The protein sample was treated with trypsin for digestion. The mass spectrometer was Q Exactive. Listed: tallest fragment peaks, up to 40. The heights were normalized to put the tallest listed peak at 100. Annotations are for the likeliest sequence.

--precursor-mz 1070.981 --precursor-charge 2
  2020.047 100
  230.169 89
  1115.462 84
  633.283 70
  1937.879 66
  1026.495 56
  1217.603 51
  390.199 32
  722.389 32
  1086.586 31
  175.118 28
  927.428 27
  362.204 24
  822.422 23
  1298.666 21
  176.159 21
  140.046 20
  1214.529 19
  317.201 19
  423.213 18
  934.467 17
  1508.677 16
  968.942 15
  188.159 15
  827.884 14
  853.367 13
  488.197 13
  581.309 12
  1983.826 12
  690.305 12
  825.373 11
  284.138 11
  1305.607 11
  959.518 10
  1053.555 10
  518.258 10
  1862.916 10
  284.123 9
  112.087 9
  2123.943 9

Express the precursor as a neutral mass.
Subtract 1.00728 from the m/z and multiply the result by 2: 2139.947 Da.

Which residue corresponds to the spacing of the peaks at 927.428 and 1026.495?
Gap 99.067: valine (V), residue mass 99.068.

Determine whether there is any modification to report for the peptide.
Yes, namely a TMT 6/10/11-plex tag on the N-terminus and carbamidomethylation on C1.

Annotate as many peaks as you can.
* 112.087 = imm. R-NH3
* 230.169 = cleaved tag
* 284.123 = internal PAD
* 362.204 = a1
* 390.199 = b1
* 488.197 = y5
* 518.258 = b2
* 633.283 = b3
* 690.305 = b4
* 825.373 = a5
* 853.367 = b5
* 927.428 = y8
* 968.942 = b14++
* 1026.495 = y9
* 1115.462 = b7
* 1214.529 = b8
* 1508.677 = y13

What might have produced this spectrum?
(+229.16)-C(+57.02)QDGYFDVPWRPADAD
Confidence: 99%
Other candidates: none